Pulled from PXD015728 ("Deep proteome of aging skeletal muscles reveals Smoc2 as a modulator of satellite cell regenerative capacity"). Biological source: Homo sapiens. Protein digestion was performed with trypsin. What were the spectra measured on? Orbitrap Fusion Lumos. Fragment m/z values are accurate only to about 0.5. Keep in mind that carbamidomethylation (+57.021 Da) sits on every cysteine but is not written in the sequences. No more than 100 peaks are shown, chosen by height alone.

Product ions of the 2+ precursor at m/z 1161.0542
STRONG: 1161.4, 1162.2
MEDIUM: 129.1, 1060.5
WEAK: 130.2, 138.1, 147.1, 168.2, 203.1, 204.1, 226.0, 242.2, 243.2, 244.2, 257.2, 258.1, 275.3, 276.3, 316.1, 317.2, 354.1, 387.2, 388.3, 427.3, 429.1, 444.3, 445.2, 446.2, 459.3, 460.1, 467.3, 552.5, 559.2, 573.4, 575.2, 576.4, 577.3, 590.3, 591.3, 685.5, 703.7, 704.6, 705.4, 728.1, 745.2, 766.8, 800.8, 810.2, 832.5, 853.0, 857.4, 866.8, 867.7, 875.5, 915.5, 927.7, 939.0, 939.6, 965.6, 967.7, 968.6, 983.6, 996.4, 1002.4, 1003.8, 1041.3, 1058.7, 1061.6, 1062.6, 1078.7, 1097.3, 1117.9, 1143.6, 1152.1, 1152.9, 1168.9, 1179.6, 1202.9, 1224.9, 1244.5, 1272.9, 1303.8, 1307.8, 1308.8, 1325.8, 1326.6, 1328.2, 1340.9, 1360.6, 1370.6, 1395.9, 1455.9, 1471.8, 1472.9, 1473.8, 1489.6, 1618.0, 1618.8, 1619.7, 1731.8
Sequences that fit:
1. SDLEMQYETLQEELMALKK and a sodium ion in place of a proton (+21.982 Da), position not fixed by the fragments	90%
Protein's organism: Homo sapiens
Observed mass: 2320.094 Da
Peak labels: {"129.1": "y1-H2O", "1060.5": "y17^2", "445.2": "b4", "275.3": "y2", "1152.9": "p-NH3^2", "388.3": "y3", "316.1": "b3", "257.2": "y2-H2O", "459.3": "y4", "1152.1": "p-H2O^2", "147.1": "y1", "1618.8": "b13", "1308.8": "y11-NH3", "1618.0": "y13", "203.1": "b2", "1489.6": "b12", "983.6": "y8", "576.4": "b5", "939.0": "y15^2", "590.3": "y5", "832.5": "y7", "965.6": "y8-H2O", "728.1": "y12^2", "1731.8": "b14", "996.4": "b8", "573.4": "y5-NH3", "446.2": "b4+i", "1003.8": "y16^2", "685.5": "y6-H2O", "427.3": "b4-H2O", "1619.7": "b13+i", "1325.8": "y11", "1307.8": "y11-H2O", "1224.9": "y10", "559.2": "b5-NH3"}